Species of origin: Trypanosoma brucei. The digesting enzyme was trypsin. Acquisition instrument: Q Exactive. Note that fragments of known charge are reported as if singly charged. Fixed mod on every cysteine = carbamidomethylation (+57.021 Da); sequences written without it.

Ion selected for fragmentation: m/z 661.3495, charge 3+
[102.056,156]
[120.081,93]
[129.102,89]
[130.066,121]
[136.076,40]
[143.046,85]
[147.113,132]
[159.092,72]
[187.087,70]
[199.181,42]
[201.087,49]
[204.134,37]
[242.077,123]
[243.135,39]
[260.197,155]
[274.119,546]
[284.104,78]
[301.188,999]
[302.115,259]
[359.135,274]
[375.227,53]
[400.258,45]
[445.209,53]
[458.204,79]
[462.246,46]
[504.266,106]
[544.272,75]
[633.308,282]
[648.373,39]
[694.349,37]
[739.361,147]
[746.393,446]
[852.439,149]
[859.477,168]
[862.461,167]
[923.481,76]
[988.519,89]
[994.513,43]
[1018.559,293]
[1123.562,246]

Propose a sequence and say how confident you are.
{"(-17.03)-QKEQLELAAELLEEDLK": "confident"}

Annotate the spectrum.
mz,ion
102.056,Imm-E
129.102,y1-H2O
147.113,y1
260.197,y2
375.227,y3
462.246,b8++
504.266,y4
633.308,y5
739.361,b6
746.393,y6
852.439,b7
859.477,y7
923.481,b8
988.519,y8
994.513,b9
1123.562,b10

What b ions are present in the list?
b6, b7, b8, b9 and b10.

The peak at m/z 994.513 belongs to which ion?
It is b9 at m/z 994.513: the first 9 residues (QKEQLELAA), charge 1+.

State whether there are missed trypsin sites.
1 altogether: after K2.

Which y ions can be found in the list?
y1, y2, y3, y4, y5, y6, y7 and y8.